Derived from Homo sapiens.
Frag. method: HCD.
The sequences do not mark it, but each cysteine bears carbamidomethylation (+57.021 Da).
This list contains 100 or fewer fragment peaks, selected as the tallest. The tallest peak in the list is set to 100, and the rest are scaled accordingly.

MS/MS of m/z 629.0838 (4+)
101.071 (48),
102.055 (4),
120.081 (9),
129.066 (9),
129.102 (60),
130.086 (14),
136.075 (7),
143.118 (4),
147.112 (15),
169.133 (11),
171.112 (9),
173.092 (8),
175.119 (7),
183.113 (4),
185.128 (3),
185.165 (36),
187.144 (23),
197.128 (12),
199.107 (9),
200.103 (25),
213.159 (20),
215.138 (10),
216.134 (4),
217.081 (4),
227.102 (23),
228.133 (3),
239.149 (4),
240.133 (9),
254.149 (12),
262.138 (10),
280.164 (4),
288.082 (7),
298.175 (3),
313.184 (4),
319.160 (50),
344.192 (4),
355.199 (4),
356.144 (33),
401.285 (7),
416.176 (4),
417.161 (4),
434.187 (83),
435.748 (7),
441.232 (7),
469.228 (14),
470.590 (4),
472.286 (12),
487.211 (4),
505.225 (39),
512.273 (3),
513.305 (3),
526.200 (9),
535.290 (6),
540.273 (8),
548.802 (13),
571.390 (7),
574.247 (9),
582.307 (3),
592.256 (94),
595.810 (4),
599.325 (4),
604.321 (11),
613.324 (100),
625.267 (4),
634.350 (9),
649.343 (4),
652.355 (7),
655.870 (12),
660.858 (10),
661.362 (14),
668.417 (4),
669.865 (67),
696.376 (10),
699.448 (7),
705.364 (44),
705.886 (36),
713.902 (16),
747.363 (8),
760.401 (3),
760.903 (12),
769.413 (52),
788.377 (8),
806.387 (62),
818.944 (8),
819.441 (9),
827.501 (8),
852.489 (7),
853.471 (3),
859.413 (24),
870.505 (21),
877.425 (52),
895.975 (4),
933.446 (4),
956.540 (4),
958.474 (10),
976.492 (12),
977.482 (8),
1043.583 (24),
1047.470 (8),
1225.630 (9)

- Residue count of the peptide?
  It contains 24 residues.

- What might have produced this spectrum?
  1) KQSKPVTTPEEIAQVATISAN[Deamidated]GDK (99%)

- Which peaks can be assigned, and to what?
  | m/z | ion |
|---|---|
| 101.07 | imm Q |
| 102.06 | imm E |
| 120.08 | b2-H2O^2 |
| 129.10 | y1-H2O |
| 130.09 | y1-NH3 |
| 143.12 | internal-VA-CO |
| 147.11 | y1 |
| 169.13 | internal-PV-CO |
| 171.11 | internal-VA |
| 173.09 | internal-AT |
| 185.13 | internal-IA |
| 187.14 | internal-TI-CO |
| 197.13 | internal-PV |
| 199.11 | internal-TP |
| 200.10 | internal-AQ |
| 215.14 | internal-TI |
| 216.13 | internal-SK |
| 227.10 | internal-PE |
| 228.13 | b4-NH3^2 |
| 239.15 | b2-H2O |
| 240.13 | b2-NH3 |
| 262.14 | y2 |
| 280.16 | internal-PVT-H2O |
| 288.08 | internal-N[Deamidated]GD |
| 298.18 | internal-PVT |
| 313.18 | internal-SKP |
| 319.16 | y3 |
| 344.19 | b3 |
| 356.14 | internal-PEE |
| 416.18 | y4-H2O |
| 417.16 | y4-NH3 |
| 434.19 | y4 |
| 469.23 | internal-PEEI |
| 470.59 | b13^3 |
| 472.29 | b4 |
| 487.21 | y5-H2O |
| 505.23 | y5 |
| 548.80 | b10^2 |
| 574.25 | y6-H2O |
| 592.26 | y6 |
| 604.32 | b11-H2O^2 |
| 613.32 | b11^2 |
| 660.86 | b12-H2O^2 |
| 661.36 | b12-H2O^2 isotope |
| 669.87 | b12^2 |
| 696.38 | b13-H2O^2 |
| 760.40 | b14-H2O^2 |
| 760.90 | b14-NH3^2 |
| 769.41 | b14^2 |
| 788.38 | y8-H2O |
| 806.39 | y8 |
| 818.94 | b15^2 |
| 819.44 | b15^2 isotope |
| 852.49 | b8-H2O |
| 853.47 | b8-NH3 |
| 859.41 | y9-H2O |
| 870.51 | b8 |
| 877.43 | y9 |
| 958.47 | y10-H2O |
| 976.49 | y10 |
| 1225.63 | b11 |

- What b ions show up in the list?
  b3, b4, b8, b10, b11, b12, b13, b14 and b15.

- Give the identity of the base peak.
  The signal at m/z 613.324 corresponds to b11^2, namely the first 11 residues (KQSKPVTTPEE), charge 2+.

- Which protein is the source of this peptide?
  60 kDa heat shock protein, mitochondrial (HSPD1, P10809), residues 157 to 180.